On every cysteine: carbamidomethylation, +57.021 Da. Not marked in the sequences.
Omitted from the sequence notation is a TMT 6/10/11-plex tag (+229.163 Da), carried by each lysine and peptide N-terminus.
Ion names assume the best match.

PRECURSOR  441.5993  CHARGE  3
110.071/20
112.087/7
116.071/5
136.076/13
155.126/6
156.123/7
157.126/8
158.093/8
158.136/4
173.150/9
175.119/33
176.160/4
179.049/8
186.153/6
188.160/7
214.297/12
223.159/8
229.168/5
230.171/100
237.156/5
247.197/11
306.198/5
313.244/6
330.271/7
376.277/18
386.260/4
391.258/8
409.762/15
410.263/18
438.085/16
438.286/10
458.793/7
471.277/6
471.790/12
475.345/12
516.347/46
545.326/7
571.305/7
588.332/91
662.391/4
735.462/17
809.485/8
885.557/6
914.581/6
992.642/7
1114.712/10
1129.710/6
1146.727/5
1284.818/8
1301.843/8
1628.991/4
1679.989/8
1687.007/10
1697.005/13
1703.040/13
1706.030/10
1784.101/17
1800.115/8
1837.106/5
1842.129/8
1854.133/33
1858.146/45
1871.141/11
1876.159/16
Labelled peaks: {"112.09": "imm R-NH3", "136.08": "imm Y", "230.17": "intact tag", "237.16": "b2(2+)", "376.28": "y1", "475.35": "y2", "571.31": "b3-NH3", "588.33": "b3", "735.46": "y4"}
Shortlist:
* RSDPYVK [85%]
Mods: only the fixed ones; Precursor mass error: +0.1 ppm; Bond coverage: 4 of 6; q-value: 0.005; Measured neutral mass: 1321.776 Da

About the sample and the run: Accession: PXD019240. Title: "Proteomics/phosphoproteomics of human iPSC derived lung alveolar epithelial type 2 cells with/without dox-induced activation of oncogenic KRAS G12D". Origin (species): Homo sapiens. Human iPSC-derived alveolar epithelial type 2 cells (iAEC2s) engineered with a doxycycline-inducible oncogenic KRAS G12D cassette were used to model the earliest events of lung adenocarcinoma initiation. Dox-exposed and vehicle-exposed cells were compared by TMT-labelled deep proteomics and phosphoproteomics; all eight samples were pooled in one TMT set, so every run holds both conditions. Protease used: trypsin. Acquisition instrument: Q Exactive HF-X. Fragments with a clear isotope pattern were recalculated as singly charged ions.